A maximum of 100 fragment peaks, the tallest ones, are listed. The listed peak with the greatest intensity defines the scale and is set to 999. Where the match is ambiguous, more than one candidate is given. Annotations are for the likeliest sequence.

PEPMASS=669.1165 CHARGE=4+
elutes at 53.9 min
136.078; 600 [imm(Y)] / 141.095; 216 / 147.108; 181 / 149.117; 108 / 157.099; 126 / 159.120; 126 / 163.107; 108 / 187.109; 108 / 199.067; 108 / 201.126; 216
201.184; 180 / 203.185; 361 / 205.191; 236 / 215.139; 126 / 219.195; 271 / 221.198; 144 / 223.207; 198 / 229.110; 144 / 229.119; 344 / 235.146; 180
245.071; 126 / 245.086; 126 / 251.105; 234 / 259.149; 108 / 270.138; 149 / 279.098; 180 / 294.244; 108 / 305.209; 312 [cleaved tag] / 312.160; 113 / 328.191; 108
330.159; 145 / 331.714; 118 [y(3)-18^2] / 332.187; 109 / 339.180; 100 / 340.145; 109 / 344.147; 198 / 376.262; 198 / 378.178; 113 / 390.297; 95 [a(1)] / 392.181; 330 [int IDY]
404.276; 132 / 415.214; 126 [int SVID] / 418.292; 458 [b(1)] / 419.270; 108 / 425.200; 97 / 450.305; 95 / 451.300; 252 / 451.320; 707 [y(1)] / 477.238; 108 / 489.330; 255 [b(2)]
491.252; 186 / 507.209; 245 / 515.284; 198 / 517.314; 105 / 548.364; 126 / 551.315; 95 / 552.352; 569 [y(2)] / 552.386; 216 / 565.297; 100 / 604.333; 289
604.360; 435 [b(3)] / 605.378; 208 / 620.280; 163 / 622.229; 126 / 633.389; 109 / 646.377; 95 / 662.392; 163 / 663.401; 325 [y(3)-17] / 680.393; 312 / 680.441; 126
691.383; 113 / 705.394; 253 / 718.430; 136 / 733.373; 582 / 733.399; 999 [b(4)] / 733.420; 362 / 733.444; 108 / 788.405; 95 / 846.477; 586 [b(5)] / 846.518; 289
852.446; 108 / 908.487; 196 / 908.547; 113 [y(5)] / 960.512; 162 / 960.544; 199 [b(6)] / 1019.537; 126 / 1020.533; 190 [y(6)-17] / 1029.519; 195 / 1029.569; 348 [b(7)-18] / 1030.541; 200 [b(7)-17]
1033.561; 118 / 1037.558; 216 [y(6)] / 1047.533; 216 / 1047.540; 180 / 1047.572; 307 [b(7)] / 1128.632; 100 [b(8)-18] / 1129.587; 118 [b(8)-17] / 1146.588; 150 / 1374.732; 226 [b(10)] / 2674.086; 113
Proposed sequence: (+304.21)-LADEINSVIDYVEDIQTK(+304.21) (firm, 99%)
PTMs: an iTRAQ 8-plex tag on the N-terminus and an iTRAQ 8-plex tag on K18
Elemental formula: C104[13C]14H193N27[15N]2O40
Monoisotopic mass: 2672.4370 Da
Precursor mass error: -0.0 ppm
Backbone bonds with an ion: 12 of 17
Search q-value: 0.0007
Protein: Laminin subunit alpha 2 (LAMA2, A0ABI7XR20)
Protein's organism: Felis catus

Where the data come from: organism=Felis catus. Recorded for this sample: time: 7 days post-infection. Cleaved with trypsin. The spectra were recorded on TripleTOF 5600.